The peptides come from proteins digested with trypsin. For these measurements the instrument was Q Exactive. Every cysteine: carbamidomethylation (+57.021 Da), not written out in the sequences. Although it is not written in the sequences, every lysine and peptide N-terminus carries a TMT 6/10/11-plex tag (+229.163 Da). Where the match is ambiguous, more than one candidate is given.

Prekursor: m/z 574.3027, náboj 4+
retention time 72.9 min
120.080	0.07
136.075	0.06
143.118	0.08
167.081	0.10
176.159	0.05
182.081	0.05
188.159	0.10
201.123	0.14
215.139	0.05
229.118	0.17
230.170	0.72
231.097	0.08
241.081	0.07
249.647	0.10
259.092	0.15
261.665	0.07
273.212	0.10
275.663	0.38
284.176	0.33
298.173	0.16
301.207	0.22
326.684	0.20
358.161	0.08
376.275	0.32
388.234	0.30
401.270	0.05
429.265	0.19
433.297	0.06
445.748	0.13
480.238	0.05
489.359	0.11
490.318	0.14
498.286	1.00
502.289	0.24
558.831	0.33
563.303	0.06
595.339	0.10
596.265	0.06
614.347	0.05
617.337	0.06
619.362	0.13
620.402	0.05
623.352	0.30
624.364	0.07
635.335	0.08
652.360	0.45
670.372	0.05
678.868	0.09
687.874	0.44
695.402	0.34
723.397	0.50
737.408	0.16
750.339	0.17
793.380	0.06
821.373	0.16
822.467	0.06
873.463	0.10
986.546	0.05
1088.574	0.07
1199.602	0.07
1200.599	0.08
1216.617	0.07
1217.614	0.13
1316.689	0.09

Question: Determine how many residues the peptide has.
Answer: 16 amino acid residues.

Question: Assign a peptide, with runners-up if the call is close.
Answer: AQS(ph)PGAVEEILDRENK
Conf.: 99%

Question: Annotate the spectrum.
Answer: 498.286 = b3-H3PO4 | 230.170 = whole tag | 723.397 = b6-H3PO4 | 652.360 = b5-H3PO4 | 687.874 = y9(2+) | 558.831 = y7(2+) | 376.275 = y1 | 623.352 = y8(2+) | 388.234 = y4(2+) | 502.289 = y6(2+) | 301.207 = b1 | 429.265 = b2 | 750.339 = b5 | 229.118 = internal VE | 737.408 = y10(2+) | 821.373 = b6 | 259.092 = internal EE | 490.318 = y2 | 201.123 = internal VE-CO | 445.748 = y5(2+) | 619.362 = y3 | 273.212 = a1 | 595.339 = b4-H3PO4 | 873.463 = y5-NH3 | 678.868 = y9-H2O(2+) | 358.161 = internal VEE | 231.097 = internal EE-CO | 241.081 = internal EE-H2O | 596.265 = b3 | 822.467 = b7-H3PO4 | 793.380 = a6 | 401.270 = a2 | 614.347 = y8-H2O(2+) | 986.546 = y6-NH3

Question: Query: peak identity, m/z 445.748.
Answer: It is y5(2+) at m/z 445.748: the last 5 residues (DRENK), charge 2+.